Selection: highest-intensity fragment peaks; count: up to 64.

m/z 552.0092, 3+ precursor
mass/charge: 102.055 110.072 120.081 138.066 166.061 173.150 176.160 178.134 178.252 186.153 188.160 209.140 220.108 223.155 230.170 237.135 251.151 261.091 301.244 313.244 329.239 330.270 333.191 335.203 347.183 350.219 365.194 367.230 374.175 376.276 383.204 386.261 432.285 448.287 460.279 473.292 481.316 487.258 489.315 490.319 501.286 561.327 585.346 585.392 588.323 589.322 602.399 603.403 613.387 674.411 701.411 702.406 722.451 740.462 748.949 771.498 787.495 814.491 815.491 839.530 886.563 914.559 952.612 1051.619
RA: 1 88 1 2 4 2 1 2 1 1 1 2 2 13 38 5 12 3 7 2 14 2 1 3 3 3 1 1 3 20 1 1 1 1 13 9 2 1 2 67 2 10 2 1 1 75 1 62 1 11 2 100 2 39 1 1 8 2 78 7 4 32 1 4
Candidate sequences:
  [TMT6plex]-VMELLVHLNK[TMT6plex], 99%
PTMs: a TMT 6/10/11-plex tag on the N-terminus and a TMT 6/10/11-plex tag on K10
Calculated mass: 1653.0053 Da
Error: +0.3 ppm
Share of listed intensity explained: 93%
Cleavages seen: 9 of 9
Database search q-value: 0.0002
Protein: Proteasome adapter and scaffold protein ECM29 (ECPAS, Q5VYK3)
Location: 58-67
Stretches of unproven order: none
Matched peaks:
y1 +K[TMT6plex]: 376.276
y2 +N: 490.319
y3 +L: 603.403
y4 +H: 740.462
y5 +V: 839.530
y6 +L: 952.612
b1 +[TMT6plex]-V: 329.239
b2 +M: 460.279
b3 +E: 589.322
b4 +L: 702.406
b5 +L: 815.491
b6 +V: 914.559
b7 +H: 1051.619
y2-NH3: 473.292
y3-H2O: 585.392
y4-H2O: 722.451
a1: 301.244
a2: 432.285
a3: 561.327
a4: 674.411
a5: 787.495
a6: 886.563
VH-CO internal: 209.140
HL-CO internal: 223.155
VH internal: 237.135
HL internal: 251.151
ME internal: 261.091
LVH internal: 350.219
HLN internal: 365.194
MEL internal: 374.175
MELL internal: 487.258
immonium E: 102.055
immonium H: 110.072
tag ion: 230.170

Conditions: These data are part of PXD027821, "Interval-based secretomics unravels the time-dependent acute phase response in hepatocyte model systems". Taxonomy: Homo sapiens. Experimental condition: material: secretome (cell culture supernatant). The peptides come from proteins digested with trypsin. For these measurements the instrument was Q Exactive.